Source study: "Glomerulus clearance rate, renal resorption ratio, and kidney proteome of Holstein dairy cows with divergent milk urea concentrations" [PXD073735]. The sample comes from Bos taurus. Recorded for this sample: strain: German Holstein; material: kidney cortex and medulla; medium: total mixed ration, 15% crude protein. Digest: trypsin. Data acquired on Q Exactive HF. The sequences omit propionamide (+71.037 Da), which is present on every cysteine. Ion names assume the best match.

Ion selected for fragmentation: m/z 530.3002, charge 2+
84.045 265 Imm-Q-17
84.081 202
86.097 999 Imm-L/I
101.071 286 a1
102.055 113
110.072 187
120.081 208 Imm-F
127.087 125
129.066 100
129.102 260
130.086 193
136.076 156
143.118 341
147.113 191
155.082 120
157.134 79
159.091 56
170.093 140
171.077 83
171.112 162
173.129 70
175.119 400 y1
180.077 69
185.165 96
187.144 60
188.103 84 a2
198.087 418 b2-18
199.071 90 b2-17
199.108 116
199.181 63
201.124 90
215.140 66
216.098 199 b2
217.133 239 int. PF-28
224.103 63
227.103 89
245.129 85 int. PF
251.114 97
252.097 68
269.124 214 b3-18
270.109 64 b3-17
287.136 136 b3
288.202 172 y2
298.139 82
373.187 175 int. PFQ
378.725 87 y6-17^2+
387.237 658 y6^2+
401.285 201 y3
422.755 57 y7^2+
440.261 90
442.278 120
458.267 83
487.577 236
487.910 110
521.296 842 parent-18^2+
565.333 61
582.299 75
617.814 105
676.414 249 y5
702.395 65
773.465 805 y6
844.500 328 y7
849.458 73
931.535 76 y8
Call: QSAPFQIIR
How sure: very high
Modifications: none
Calculated mass: 1058.5873 Da
Precursor mass error: -1.3 ppm
Explained intensity: 62%
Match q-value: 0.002
Precursor neutral mass: 1058.586 Da
Order taken from the database: F5-Q6